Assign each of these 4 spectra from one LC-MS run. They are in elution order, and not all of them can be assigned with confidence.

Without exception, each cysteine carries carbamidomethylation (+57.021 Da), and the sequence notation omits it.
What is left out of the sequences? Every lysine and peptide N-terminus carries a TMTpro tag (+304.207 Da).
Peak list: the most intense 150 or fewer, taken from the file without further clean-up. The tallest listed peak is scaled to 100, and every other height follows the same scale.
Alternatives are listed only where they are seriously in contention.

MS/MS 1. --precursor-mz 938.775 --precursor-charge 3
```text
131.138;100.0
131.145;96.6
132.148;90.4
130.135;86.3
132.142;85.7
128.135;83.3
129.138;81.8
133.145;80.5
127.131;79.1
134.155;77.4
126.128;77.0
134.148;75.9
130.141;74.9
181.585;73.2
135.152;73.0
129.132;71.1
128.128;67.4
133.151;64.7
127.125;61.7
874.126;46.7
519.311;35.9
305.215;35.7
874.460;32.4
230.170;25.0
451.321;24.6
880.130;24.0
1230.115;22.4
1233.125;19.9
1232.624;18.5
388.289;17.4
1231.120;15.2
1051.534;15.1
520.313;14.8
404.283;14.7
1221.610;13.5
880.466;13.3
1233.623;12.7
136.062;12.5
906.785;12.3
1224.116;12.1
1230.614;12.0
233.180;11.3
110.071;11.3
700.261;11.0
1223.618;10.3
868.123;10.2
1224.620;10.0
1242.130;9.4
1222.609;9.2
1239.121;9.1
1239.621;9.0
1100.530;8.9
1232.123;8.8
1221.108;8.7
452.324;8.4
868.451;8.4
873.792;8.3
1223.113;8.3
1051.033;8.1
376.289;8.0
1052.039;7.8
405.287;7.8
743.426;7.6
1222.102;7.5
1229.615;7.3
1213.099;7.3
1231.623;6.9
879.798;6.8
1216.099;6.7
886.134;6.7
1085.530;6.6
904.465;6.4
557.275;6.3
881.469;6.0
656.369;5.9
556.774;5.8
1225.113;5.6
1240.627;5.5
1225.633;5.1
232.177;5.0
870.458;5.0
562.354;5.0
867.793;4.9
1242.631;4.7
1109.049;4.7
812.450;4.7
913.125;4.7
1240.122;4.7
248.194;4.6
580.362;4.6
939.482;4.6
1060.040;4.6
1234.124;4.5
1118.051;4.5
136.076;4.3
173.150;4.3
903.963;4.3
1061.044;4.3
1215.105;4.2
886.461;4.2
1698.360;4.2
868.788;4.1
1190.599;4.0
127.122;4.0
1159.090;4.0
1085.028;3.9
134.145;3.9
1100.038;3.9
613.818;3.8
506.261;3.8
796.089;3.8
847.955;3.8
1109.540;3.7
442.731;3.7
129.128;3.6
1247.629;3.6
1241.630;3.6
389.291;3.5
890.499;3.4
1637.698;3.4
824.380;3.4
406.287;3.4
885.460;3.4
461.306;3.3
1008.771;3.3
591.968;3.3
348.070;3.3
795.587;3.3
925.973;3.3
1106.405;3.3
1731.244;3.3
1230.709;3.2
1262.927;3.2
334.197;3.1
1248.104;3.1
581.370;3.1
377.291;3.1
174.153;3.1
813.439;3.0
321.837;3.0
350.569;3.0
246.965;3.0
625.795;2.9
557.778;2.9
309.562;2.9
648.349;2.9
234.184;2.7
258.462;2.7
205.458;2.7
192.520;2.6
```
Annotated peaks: 451.321 (y1), 580.362 (y2), 743.426 (y3), 404.283 (b1), 519.311 (b2), 656.369 (b3), 442.731 (b5²⁺), 556.774 (b7²⁺), 562.354 (y2-H2O), 812.450 (y4-H3PO4), 903.963 (b13-H3PO4²⁺), 376.289 (a1), 110.071 (imm H), 136.076 (imm Y), 305.215 (whole tag), 126.128 (tag reporter), 127.122 (tag reporter), 127.125 (tag reporter), 127.131 (tag reporter), 128.128 (tag reporter), 128.135 (tag reporter), 129.128 (tag reporter), 129.132 (tag reporter), 129.138 (tag reporter), 130.135 (tag reporter), 130.141 (tag reporter), 131.138 (tag reporter), 131.145 (tag reporter), 132.142 (tag reporter), 132.148 (tag reporter), 133.145 (tag reporter), 133.151 (tag reporter), 134.145 (tag reporter), 134.148 (tag reporter), 134.155 (tag reporter), 135.152 (tag reporter), 377.291 (a1 M+1), 405.287 (b1 M+1), 406.287 (b1 M+2), 452.324 (y1 M+1), 520.313 (b2 M+1), 557.275 (b7²⁺ M+1), 557.778 (b7²⁺ M+2), 581.370 (y2 M+1), 904.465 (b13-H3PO4²⁺ M+1)
Putative peptide: VDHNNNNLLERNS(ph)S(ph)YEK
Conf.: secure
Other contenders: none
Elemental formula: C100[13C]14H184N30[15N]4O44P2 | Residues whose order the peaks leave open: L8-S14

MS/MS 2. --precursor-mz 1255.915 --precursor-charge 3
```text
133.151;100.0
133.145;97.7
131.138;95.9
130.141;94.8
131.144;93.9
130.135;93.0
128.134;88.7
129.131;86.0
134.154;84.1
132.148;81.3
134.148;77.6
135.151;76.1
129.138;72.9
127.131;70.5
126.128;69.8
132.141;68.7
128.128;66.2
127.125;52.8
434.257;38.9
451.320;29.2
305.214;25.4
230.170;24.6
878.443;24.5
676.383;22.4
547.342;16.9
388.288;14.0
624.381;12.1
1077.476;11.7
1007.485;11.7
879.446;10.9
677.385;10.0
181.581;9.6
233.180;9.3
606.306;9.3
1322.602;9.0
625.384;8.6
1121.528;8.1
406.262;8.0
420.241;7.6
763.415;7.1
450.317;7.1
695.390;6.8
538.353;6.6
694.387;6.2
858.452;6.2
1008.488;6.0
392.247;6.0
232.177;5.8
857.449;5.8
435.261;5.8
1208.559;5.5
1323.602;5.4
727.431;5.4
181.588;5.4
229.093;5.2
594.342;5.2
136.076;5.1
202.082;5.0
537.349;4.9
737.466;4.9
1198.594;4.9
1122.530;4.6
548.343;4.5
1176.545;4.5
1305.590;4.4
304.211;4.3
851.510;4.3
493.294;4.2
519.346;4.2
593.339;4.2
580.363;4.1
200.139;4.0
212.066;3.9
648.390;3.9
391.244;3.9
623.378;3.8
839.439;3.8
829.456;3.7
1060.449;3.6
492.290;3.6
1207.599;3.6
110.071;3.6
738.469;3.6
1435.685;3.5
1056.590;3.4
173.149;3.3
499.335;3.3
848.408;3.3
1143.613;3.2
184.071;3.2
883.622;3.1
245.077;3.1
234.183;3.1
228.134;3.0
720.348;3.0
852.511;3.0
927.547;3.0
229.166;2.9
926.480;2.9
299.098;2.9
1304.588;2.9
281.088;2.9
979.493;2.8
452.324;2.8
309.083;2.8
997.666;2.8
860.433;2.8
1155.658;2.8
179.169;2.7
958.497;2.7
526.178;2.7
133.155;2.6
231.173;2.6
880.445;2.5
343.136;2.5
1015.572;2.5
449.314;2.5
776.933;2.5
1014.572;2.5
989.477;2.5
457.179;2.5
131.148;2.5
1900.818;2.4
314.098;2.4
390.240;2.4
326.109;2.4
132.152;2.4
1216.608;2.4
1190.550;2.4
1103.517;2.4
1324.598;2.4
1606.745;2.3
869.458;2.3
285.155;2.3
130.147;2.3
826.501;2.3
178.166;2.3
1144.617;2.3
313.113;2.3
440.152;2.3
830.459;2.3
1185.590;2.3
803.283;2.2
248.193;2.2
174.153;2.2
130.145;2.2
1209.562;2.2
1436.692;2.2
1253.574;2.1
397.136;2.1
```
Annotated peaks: 451.320 (y1), 883.622 (y2), 997.666 (y3), 499.335 (y3²⁺), 434.257 (b1), 547.342 (b2), 676.383 (b3), 763.415 (b4), 878.443 (b5), 1007.485 (b6), 1121.528 (b7), 1208.559 (b8), 1322.602 (b9), 1435.685 (b10), 1606.745 (b12), 776.933 (y8-H3PO4²⁺), 860.433 (b5-H2O), 989.477 (b6-H2O), 1103.517 (b7-H2O), 1190.550 (b8-H2O), 1304.588 (b9-H2O), 406.262 (a1), 519.346 (a2), 648.390 (a3), 979.493 (a6), 285.155 (internal-NIG), 305.214 (whole tag), 126.128 (tag reporter), 127.125 (tag reporter), 127.131 (tag reporter), 128.128 (tag reporter), 128.134 (tag reporter), 129.131 (tag reporter), 129.138 (tag reporter), 130.135 (tag reporter), 130.141 (tag reporter), 130.145 (tag reporter), 130.147 (tag reporter), 131.138 (tag reporter), 131.144 (tag reporter), 131.148 (tag reporter), 132.141 (tag reporter), 132.148 (tag reporter), 132.152 (tag reporter), 133.145 (tag reporter), 133.151 (tag reporter), 133.155 (tag reporter), 134.148 (tag reporter), 134.154 (tag reporter), 135.151 (tag reporter), 435.261 (b1 M+1), 452.324 (y1 M+1), 548.343 (b2 M+1), 677.385 (b3 M+1), 879.446 (b5 M+1), 880.445 (b5 M+2), 1008.488 (b6 M+1), 1122.530 (b7 M+1), 1209.562 (b8 M+1), 1305.590 (b9-H2O M+1), 1323.602 (b9 M+1), 1324.598 (b9 M+2), 1436.692 (b10 M+1)
Putative peptide: EIESDENSNIGNINS(ph)DNS(ph)NEENKK
Conf.: secure
Other contenders: none
Elemental formula: C129[13C]21H246N36[15N]6O65P2 | Residues whose order the peaks leave open: G11-N12, I13-E21

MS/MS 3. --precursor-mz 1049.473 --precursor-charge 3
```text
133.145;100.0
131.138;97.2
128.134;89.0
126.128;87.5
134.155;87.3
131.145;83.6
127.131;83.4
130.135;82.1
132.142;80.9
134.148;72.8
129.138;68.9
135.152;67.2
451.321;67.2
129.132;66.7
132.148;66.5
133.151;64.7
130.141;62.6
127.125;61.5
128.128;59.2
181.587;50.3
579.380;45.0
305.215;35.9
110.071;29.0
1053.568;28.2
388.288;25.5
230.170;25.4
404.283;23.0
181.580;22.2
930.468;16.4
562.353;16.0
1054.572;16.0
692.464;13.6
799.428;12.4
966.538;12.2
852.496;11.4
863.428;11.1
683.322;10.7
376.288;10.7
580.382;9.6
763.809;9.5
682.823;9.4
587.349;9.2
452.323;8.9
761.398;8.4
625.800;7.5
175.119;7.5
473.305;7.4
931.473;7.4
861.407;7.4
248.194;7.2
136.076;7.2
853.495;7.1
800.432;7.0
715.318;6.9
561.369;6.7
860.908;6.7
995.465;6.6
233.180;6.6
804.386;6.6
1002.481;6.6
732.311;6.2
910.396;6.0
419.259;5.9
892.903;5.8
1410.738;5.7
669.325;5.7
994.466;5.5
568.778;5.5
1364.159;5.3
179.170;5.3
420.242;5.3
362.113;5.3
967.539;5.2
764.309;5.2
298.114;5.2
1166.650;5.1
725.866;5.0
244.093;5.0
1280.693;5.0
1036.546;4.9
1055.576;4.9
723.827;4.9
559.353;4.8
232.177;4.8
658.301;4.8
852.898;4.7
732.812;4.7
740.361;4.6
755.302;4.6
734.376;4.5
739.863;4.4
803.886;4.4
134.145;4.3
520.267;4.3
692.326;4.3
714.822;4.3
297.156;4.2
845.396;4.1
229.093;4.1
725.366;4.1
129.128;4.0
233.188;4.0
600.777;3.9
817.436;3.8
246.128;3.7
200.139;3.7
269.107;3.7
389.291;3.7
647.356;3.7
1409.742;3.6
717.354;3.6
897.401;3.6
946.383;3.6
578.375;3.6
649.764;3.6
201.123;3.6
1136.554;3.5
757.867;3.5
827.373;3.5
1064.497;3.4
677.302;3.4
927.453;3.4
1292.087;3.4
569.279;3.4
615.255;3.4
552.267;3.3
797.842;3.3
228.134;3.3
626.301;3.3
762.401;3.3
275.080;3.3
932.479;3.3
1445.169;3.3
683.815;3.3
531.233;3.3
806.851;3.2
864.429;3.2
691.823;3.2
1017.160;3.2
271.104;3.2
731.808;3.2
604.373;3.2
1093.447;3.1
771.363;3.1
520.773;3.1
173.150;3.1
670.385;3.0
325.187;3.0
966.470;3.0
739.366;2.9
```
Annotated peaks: 451.321 (y1), 579.380 (y2), 692.464 (y3), 852.496 (y4), 966.538 (y5), 1053.568 (y6), 1166.650 (y7), 1280.693 (y8), 1409.742 (y9), 404.283 (b1), 615.255 (b7²⁺), 561.369 (y2-H2O), 562.353 (y2-NH3), 1036.546 (y6-NH3), 473.305 (b2-H3PO4), 587.349 (b3-H3PO4), 863.428 (b5-H3PO4), 897.401 (b5-CH4SO), 994.466 (b6-H3PO4), 649.764 (b8-H3PO4²⁺), 763.809 (b10-H3PO4²⁺), 376.288 (a1), 362.113 (internal-SNC), 110.071 (imm H), 305.215 (whole tag), 126.128 (tag reporter), 127.125 (tag reporter), 127.131 (tag reporter), 128.128 (tag reporter), 128.134 (tag reporter), 129.128 (tag reporter), 129.132 (tag reporter), 129.138 (tag reporter), 130.135 (tag reporter), 130.141 (tag reporter), 131.138 (tag reporter), 131.145 (tag reporter), 132.142 (tag reporter), 132.148 (tag reporter), 133.145 (tag reporter), 133.151 (tag reporter), 134.145 (tag reporter), 134.148 (tag reporter), 134.155 (tag reporter), 135.152 (tag reporter), 452.323 (y1 M+1), 580.382 (y2 M+1), 764.309 (b10-H3PO4²⁺ M+1), 853.495 (y4 M+1), 864.429 (b5-H3PO4 M+1), 967.539 (y5 M+1), 995.465 (b6-H3PO4 M+1), 1054.572 (y6 M+1), 1055.576 (y6 M+2), 1410.738 (y9 M+1)
Putative peptide: VS(ph)NM(ox)EMHS(ph)NNIENISNCIQK
Conf.: secure
Other contenders: none
Elemental formula: C110[13C]14H208N32[15N]4O48P2S3 | Residues whose order the peaks leave open: S2-H7, S8-I11

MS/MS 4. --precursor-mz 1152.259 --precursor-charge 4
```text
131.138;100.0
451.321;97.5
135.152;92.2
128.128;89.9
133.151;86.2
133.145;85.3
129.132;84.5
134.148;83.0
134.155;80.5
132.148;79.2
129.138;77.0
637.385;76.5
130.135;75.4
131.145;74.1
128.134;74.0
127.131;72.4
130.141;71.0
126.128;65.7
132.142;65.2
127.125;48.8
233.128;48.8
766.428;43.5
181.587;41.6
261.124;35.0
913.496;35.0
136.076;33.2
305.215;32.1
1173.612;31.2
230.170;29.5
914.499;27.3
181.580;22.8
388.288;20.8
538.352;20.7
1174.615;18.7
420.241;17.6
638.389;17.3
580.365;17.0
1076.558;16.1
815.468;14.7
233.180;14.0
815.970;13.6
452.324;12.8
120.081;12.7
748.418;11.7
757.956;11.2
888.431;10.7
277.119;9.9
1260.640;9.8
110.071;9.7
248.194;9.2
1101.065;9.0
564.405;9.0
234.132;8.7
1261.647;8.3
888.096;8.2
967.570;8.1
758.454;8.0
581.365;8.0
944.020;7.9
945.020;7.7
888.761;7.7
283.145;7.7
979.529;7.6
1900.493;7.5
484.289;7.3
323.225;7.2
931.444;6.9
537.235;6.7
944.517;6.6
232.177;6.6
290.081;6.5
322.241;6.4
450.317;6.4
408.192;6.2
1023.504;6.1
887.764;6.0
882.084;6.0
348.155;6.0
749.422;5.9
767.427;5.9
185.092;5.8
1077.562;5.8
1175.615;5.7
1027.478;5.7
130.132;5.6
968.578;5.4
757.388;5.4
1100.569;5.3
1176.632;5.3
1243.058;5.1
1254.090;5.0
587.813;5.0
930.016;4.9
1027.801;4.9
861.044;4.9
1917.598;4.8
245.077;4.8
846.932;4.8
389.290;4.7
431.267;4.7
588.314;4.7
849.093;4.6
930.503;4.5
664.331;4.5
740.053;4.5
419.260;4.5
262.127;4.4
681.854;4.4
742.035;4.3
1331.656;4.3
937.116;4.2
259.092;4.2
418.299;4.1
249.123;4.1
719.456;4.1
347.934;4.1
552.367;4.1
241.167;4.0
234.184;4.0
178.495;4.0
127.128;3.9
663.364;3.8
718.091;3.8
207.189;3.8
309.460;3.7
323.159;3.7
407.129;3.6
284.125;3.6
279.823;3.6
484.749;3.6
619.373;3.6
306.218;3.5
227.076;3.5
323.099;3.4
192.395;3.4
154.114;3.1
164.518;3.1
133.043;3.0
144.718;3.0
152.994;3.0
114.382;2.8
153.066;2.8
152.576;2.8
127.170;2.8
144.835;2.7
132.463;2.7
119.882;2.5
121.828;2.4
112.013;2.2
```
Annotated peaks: 451.321 (y1), 580.365 (y2), 637.385 (y3), 766.428 (y4), 913.496 (y5), 1076.558 (y6), 1173.612 (y7), 1260.640 (y8), 420.241 (b1), 967.570 (b3), 484.289 (b3²⁺), 757.956 (b5²⁺), 815.468 (b6²⁺), 944.020 (b8²⁺), 619.373 (y3-H2O), 748.418 (y4-H2O), 1100.569 (b11-H3PO4²⁺), 185.092 (internal-SP), 233.128 (internal-PY-CO), 245.077 (internal-DE), 249.123 (internal-FE-CO), 261.124 (internal-PY), 277.119 (internal-FE), 290.081 (internal-EC), 348.155 (internal-SPY), 408.192 (internal-PYF), 537.235 (internal-PYFE), 663.364 (internal-DKD), 120.081 (imm F), 133.043 (imm C(cam)), 136.076 (imm Y), 305.215 (whole tag), 126.128 (tag reporter), 127.125 (tag reporter), 127.128 (tag reporter), 127.131 (tag reporter), 128.128 (tag reporter), 128.134 (tag reporter), 129.132 (tag reporter), 129.138 (tag reporter), 130.132 (tag reporter), 130.135 (tag reporter), 130.141 (tag reporter), 131.138 (tag reporter), 131.145 (tag reporter), 132.142 (tag reporter), 132.148 (tag reporter), 133.145 (tag reporter), 133.151 (tag reporter), 134.148 (tag reporter), 134.155 (tag reporter), 135.152 (tag reporter), 234.132 (internal-PY-CO M+1), 262.127 (internal-PY M+1), 306.218 (whole tag M+1), 452.324 (y1 M+1), 581.365 (y2 M+1), 638.389 (y3 M+1), 749.422 (y4-H2O M+1), 758.454 (b5²⁺ M+1), 767.427 (y4 M+1), 815.970 (b6²⁺ M+1), 914.499 (y5 M+1), 944.517 (b8²⁺ M+1), 945.020 (b8²⁺ M+2), 968.578 (b3 M+1), 1077.562 (y6 M+1), 1101.065 (b11-H3PO4²⁺ M+1), 1174.615 (y7 M+1), 1175.615 (y7 M+2), 1261.647 (y8 M+1)
Putative peptide: DKDKDDEQS(ph)EDS(ph)NYDECEASPYFEGEK
Conf.: uncertain
Other contenders: DKDKDDEQS(ph)EDSNYDECEAS(ph)PYFEGEK, outside chance; DKDKDDEQS(ph)EDSNY(ph)DECEASPYFEGEK, outside chance; DKDKDDEQSEDS(ph)NYDECEAS(ph)PYFEGEK, outside chance
Too few site-determining ions to place the modification firmly.

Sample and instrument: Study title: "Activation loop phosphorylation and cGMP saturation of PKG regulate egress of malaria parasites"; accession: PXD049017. Organism(s): Plasmodium falciparum 3D7. Saponin-lysed schizonts, urea extraction, LysC/trypsin digestion, TMTpro 18-plex labelling, SMOAC (TiO2 and Fe-NTA) phosphopeptide enrichment, high-pH reversed-phase fractionation; nanoLC on 50 cm EASY-Spray column, Orbitrap DDA with HCD MS2 and SPS MS3. Protease: trypsin. Spectra were acquired by HCD fragmentation; the instrument was Orbitrap Eclipse.